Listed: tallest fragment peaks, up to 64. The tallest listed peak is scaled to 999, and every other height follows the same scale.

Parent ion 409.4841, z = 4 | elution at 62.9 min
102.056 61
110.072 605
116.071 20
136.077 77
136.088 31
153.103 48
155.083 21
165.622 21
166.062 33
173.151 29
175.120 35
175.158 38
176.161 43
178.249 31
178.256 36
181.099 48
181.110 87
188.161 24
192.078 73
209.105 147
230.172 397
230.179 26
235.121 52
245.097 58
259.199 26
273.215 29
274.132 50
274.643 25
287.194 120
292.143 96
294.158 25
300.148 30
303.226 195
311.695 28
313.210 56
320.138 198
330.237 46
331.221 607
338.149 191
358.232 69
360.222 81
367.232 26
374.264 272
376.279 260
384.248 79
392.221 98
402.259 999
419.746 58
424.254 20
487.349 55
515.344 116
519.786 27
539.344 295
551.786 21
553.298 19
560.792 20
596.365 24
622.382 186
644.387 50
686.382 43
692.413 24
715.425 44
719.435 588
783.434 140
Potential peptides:
#1 (+229.16)-TALEAHPM(+15.99)YK(+229.16): 99%
Elemental formula: C68[13C]8H121N15[15N]2O20S | Theoretical neutral mass: 1633.8904 Da | Error: +10.3 ppm | Bonds covered: 9 of 9 | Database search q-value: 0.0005 | From protein: Cephalosporin hydroxylase (Dhaf_4184, B8FTV0) | Location: 120-129 | Measured neutral mass: 1633.907 Da
Peak identities: E immonium 102.056; H immonium 110.072; Y immonium 136.077; int AH-28 181.110; int AH 209.105; cleaved tag 230.172; int HP 235.121; int PM(+15.99) 245.097; a1 303.226; int EAH-18 320.138; b1 331.221; int EAH 338.149; y4-64(2+) 360.222; a2 374.264; y1 376.279; b2-18 384.248; y4(2+) 392.221; b2 402.259; a3 487.349; b3 515.344; y2 539.344; y7-18(2+) 551.786; y7(2+) 560.792; y3-64 622.382; b4 644.387; y3 686.382; b5 715.425; y4-64 719.435; y4 783.434

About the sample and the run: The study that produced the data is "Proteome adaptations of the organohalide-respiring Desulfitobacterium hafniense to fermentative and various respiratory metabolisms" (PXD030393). In terms of species, the sample is from Desulfitobacterium hafniense DCB-2. Peptides were produced with trypsin as the protease. Run on Orbitrap Fusion Lumos, fragmented with HCD.